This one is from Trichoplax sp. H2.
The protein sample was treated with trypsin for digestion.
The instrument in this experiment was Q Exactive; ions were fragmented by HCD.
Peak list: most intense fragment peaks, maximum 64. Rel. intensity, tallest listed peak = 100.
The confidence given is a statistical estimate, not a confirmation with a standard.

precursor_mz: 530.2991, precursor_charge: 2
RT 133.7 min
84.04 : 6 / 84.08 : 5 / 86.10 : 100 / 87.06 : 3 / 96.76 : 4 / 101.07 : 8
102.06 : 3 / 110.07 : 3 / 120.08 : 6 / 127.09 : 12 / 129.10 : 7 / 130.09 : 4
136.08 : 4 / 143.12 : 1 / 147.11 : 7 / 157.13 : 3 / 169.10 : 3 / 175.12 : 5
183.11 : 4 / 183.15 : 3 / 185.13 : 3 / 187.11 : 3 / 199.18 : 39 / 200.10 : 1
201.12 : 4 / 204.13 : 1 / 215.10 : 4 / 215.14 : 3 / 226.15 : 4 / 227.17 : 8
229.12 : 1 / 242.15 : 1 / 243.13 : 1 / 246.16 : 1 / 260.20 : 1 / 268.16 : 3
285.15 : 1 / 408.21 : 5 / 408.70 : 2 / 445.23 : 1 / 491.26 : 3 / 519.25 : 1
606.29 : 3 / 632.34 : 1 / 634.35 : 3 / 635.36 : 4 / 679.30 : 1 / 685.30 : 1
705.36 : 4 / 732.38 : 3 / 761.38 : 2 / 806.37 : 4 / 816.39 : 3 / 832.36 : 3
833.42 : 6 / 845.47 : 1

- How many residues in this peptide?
  9 residues.

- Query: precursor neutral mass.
  1058.584 Da, the result of (m/z minus 1.00728) times 2.

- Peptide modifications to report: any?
  Yes, modified as follows: carbamidomethylation on C6.

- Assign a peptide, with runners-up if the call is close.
  LIQVDC[+57.0215]AIK, 99%

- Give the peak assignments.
  84.04: Imm-Q-NH3, 84.08: Imm-K-NH3, 86.10: Imm-L/I, 101.07: Imm-Q, 129.10: y1-H2O, 130.09: y1-NH3, 147.11: y1, 157.13: int AI-CO, 185.13: int AI, 187.11: int VD-CO, 199.18: a2, 215.10: int VD, 227.17: b2, 242.15: int IQ, 260.20: y2, 408.21: y7-H2O²⁺, 408.70: y7-NH3²⁺, 491.26: y4, 606.29: y5, 705.36: y6, 816.39: y7-NH3, 833.42: y7

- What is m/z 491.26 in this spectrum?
  Assignment for m/z 491.26: y4, i.e. the last 4 residues (CAIK), charge 1+.

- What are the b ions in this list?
  b2.

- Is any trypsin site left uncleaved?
  Count: 0.

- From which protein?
  eIF3a PCI domain-containing protein (TRIADDRAFT_50583, B3S2S1, Trichoplax adhaerens), residues 237 to 245.